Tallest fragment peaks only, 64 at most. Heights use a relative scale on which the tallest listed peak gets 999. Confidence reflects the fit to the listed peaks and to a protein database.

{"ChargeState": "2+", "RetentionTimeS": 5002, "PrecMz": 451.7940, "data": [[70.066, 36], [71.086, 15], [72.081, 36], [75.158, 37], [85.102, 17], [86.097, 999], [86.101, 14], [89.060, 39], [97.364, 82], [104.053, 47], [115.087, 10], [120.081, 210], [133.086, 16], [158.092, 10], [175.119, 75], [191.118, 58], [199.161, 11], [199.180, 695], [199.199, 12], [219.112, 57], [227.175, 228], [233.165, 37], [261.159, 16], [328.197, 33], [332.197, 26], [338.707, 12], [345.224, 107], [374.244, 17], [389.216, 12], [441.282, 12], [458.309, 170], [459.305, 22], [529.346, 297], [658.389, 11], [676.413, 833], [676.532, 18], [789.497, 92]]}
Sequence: LLFALGIR
Assignment confidence: confident
Next best: none close
Modifications: none; Share of listed intensity explained: 90%; Bond coverage: 6 of 7; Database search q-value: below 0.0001; From protein: DNA ligase (ligA, A1B9F5); Location: 556-563; Organism: Paracoccus denitrificans
Fragment matches: 86.097: L/I immonium, 676.413: y6, 199.180: a2, 529.346: y5, 227.175: b2, 120.081: F immonium, 458.309: y4, 345.224: y3, 789.497: y7, 175.119: y1, 191.118: internal FA-28, 219.112: internal FA, 233.165: internal LF-28, 328.197: y3-17, 332.197: internal LFA, 374.244: b3, 261.159: internal LF, 338.707: y6^2+, 389.216: internal FALG, 441.282: y4-17, 158.092: y1-17

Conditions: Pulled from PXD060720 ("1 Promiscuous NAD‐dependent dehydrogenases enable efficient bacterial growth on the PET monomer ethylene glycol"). This sample is of Paracoccus denitrificans SD1 origin. The peptides come from proteins digested with trypsin. Which instrument and fragmentation? Orbitrap Exploris 480 and HCD.